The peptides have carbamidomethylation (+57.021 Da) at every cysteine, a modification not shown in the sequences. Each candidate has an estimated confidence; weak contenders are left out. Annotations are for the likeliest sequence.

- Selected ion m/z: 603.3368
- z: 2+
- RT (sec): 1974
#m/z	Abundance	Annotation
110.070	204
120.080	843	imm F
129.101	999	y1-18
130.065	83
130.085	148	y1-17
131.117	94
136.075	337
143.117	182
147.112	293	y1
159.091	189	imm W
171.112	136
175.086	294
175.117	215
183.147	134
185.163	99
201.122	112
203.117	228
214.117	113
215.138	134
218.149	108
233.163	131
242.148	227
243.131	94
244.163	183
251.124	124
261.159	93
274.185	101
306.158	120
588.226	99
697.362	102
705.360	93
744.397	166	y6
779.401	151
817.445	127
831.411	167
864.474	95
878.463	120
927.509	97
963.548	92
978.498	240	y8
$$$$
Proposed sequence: KVFSPWSNLK, probability 0.90
Modified residues: none
Molecular formula: C58H88N14O14
Error: -1.2 ppm
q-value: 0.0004
Order not fixed by the main ion series: K1-V2, F3-S4, P5-L9

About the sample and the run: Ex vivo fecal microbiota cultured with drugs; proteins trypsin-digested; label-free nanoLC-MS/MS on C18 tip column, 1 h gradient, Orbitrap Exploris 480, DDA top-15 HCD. Sample conditions: organism: human gut metagenome; material: feces (ex vivo cultured gut microbiota). For digestion, trypsin was used. Fragment spectra were generated by HCD and measured on Orbitrap Exploris 480.